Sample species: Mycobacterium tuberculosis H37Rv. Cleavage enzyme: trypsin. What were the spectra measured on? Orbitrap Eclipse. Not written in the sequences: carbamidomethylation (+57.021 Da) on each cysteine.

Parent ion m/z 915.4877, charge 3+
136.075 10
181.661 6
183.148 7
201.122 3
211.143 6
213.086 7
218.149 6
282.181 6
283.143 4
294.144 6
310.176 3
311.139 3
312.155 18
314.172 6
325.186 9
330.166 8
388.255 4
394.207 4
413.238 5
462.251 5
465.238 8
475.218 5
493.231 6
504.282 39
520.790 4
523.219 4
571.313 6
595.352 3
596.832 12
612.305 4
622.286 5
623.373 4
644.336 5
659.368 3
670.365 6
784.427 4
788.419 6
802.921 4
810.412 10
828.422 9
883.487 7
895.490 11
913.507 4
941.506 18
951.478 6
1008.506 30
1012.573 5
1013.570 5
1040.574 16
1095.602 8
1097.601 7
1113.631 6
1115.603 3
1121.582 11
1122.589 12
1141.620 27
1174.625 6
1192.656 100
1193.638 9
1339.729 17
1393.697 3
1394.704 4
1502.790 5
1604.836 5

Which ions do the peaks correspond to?
218.15: y_2
388.26: y_4
659.37: y_7
788.42: y_8
951.48: y_9
1008.51: y_10
1121.58: y_11
1393.70: y_14
644.34: b_6
828.42: b_8
941.51: b_9
1040.57: b_10
520.79: b_10^2
1141.62: b_11
571.31: b_11^2
201.12: y_2-NH3
810.41: b_8-H2O
462.25: b_9-H2O^2
913.51: a_9
1012.57: a_10
1113.63: a_11
314.17: int. LAE
325.19: int. PLN
136.08: imm. Y
1013.57: a_10 13C
1122.59: y_11 13C
1394.70: y_14 13C

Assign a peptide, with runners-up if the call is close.
1. RLAESSPSIVTPLNSAIGYEEAAAVAK (prob. 99%)
Likely interfering peptide: ETVYFPSLSGQTLVYK, 2+, precursor 916.48. Ions: y_2 310.18, b_3 330.17, b_4 493.23, y_5 623.37, y_8 895.49, y_10 1095.60, y_11 1192.66, y_12 1339.73, y_13 1502.79